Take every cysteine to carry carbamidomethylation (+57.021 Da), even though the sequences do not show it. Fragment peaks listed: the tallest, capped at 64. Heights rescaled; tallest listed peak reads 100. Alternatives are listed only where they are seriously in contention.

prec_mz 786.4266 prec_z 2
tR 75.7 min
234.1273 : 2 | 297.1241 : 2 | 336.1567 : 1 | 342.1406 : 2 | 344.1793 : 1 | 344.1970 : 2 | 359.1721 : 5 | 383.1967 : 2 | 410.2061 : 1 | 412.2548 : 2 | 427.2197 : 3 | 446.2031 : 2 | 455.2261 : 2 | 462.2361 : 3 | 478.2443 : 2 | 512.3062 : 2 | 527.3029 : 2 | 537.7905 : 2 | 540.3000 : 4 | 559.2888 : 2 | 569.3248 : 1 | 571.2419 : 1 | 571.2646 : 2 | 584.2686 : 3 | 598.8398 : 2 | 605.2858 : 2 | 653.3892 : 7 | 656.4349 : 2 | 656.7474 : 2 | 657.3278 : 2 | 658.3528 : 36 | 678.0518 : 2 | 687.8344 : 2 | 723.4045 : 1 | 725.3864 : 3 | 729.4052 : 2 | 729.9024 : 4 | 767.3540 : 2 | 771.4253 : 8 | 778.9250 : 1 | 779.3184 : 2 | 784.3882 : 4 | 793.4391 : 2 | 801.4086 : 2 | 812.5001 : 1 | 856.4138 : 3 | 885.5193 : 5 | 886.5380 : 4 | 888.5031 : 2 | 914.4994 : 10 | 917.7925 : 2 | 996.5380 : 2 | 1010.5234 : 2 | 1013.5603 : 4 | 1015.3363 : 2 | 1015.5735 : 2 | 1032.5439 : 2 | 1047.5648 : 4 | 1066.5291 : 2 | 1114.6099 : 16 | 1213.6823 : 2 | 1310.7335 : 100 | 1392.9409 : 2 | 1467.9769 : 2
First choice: NFPVTELIPVASER
Probability: 0.99
Next best: nothing close
Modifications: none; Elemental formula: C71H114N18O22; Calculated mass: 1570.8355 Da; Backbone bonds with an ion: 8 of 13; From protein: Aspartate-semialdehyde dehydrogenase (asd, A5FKA9); Location: 24-37; Order not shown by the fragments: E6-L7, P9-V10, A11-R14
Identified fragments: 1310.7335 = y12+; 658.3528 = y6+; 1114.6099 = y10+; 914.4994 = b8+; 653.3892 = int(PVTELI); 359.1721 = b3+; 784.3882 = b7-NH3+; 1013.5603 = y9+; 540.3000 = int(PVTEL); 462.2361 = y4+; 427.2197 = int(PVTE); 801.4086 = b7+; 1213.6823 = y11+; 729.4052 = y13++; 344.1970 = int(FPV); 559.2888 = b5+; 234.1273 = a2+; 996.5380 = y9-NH3+; 344.1793 = int(TEL)

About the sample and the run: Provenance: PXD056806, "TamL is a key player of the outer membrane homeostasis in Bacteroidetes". The sample material stems from Flavobacterium johnsoniae. The sample: medium: CYE medium. The peptides come from proteins digested with trypsin. Data acquired on timsTOF Pro.